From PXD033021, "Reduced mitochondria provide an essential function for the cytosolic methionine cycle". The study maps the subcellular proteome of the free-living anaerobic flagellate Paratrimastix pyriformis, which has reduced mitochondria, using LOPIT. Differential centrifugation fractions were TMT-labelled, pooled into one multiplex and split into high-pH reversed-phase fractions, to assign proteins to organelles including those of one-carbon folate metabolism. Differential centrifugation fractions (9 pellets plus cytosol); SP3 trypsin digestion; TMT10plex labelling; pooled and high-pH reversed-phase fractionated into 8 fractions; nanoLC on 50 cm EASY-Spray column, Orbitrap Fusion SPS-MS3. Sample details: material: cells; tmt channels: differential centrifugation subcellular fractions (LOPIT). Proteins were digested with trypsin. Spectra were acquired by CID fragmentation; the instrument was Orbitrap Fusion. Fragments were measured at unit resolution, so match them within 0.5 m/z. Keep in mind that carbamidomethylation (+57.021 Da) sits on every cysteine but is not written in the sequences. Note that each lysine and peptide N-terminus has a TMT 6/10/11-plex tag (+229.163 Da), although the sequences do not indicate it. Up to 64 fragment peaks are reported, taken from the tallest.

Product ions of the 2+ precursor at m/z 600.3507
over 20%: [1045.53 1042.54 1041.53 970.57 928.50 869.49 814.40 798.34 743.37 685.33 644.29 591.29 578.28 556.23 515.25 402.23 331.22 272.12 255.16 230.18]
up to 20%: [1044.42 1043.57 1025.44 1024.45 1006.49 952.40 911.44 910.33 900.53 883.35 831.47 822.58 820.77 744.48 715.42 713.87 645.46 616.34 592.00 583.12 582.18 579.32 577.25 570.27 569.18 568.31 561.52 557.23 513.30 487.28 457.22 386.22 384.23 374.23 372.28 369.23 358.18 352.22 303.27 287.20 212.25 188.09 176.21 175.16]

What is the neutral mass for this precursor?
1198.687 Da, i.e. (m/z − 1.00728) × 2.

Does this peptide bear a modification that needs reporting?
No, nothing to report.

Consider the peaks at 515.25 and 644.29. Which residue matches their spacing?
The interval measures 129.04 and matches glutamate (E), residue mass 129.04.

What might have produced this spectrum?
  TALEVANPR [0.99]

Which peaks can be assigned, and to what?
175.16  y1
272.12  y2
303.27  a1
331.22  b1
369.23  y3-NH3
374.23  a2
384.23  b2-H2O
386.22  y3
402.23  b2
457.22  y4
487.28  a3
515.25  b3
556.23  y5
557.23  y5 isotope
591.29  precursor-H2O^2
616.34  a4
644.29  b4
645.46  b4 isotope
685.33  y6
715.42  a5
743.37  b5
744.48  b5 isotope
798.34  y7
814.40  b6
869.49  y8
900.53  a7
911.44  b7-NH3
928.50  b7
1025.44  b8

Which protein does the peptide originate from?
Short chain dehydrogenase (PAPYR_5046, A0ABQ8UIF2), residues 225 to 233.

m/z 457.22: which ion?
That peak, m/z 457.22, is y4: the last 4 residues (ANPR), charge 1+.

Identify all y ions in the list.
y1, y2, y3, y4, y5, y6, y7 and y8.